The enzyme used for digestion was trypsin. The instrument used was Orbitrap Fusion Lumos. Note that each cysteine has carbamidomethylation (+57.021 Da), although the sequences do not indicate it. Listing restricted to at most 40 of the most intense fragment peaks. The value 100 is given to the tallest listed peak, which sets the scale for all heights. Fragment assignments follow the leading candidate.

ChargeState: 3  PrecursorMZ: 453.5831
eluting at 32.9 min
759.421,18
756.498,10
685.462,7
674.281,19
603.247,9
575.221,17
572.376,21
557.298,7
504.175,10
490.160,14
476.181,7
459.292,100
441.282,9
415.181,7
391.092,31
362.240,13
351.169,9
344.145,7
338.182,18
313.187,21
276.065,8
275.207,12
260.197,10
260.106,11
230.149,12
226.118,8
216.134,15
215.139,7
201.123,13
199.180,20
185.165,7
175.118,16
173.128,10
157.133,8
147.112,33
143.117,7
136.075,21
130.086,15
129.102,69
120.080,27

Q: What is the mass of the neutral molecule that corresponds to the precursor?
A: Computed: 1357.727 Da. Method: (m/z − 1.00728) × 3.

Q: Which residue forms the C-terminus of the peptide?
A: The residue is lysine (K).

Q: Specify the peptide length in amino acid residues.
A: 12 residues in total.

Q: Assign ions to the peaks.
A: 459.29 is y4, 129.10 is y1-H2O, 147.11 is y1, 391.09 is int(CDD), 572.38 is y5, 313.19 is int(PSK), 674.28 is b6, 130.09 is y1-NH3, 216.13 is int(SK), 490.16 is b4, 362.24 is y3, 230.15 is y4^2+, 275.21 is y2, 260.11 is b2, 756.50 is y7, 504.18 is int(CDDI), 603.25 is b5, 441.28 is y4-H2O, 276.07 is int(CD), 685.46 is y6, 344.15 is int(DDI), 415.18 is int(DDIA)

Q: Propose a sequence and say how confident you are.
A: VCDDIAIIPSKK (0.99)

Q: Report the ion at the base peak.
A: m/z 459.292 is y4: the last 4 residues (PSKK), charge 1+.

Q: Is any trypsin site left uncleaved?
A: 1, after K11.